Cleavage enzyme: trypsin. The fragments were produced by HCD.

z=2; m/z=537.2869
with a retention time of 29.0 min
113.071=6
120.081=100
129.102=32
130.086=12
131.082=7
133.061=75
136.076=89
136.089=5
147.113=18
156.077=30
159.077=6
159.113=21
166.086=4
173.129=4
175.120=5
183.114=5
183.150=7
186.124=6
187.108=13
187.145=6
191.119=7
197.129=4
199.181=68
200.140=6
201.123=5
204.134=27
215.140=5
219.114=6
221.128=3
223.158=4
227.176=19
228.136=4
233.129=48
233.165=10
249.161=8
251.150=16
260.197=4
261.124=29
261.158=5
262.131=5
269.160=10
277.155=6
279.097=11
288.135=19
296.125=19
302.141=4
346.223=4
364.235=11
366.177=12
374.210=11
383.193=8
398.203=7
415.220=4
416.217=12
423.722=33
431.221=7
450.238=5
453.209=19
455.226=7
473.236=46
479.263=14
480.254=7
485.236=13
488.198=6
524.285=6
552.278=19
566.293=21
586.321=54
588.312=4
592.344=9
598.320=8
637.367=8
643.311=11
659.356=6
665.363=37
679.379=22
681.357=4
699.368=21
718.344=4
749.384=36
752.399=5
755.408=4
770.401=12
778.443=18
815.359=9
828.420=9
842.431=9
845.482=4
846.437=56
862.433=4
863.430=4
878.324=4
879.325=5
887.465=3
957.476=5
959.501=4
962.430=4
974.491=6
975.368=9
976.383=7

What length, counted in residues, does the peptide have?
Its length is 9 residues.

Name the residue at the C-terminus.
N, asparagine.

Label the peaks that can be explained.
136.08 = imm(Y), 133.06 = y1+, 665.36 = b6+, 159.11 = a2+, 453.21 = int(SDIH), 296.13 = y2+, 552.28 = b5+, 778.44 = b7+, 479.26 = int(DIHL), 187.11 = b2+, 366.18 = int(DIH), 364.24 = int(IHL), 279.10 = y2-NH3+, 637.37 = a6+, 974.49 = y8+, 524.29 = a5+, 659.36 = y5+, 957.48 = y8-NH3+, 755.41 = y6-NH3+, 415.22 = b4+, 887.47 = y7+

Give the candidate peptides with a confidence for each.
VSDIHLLYN
Confidence: high, 99%
Also possible: none found

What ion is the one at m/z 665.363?
m/z 665.363 corresponds to b6+, i.e. the first 6 residues (VSDIHL), charge 1+.

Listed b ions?
b2, b4, b5, b6 and b7.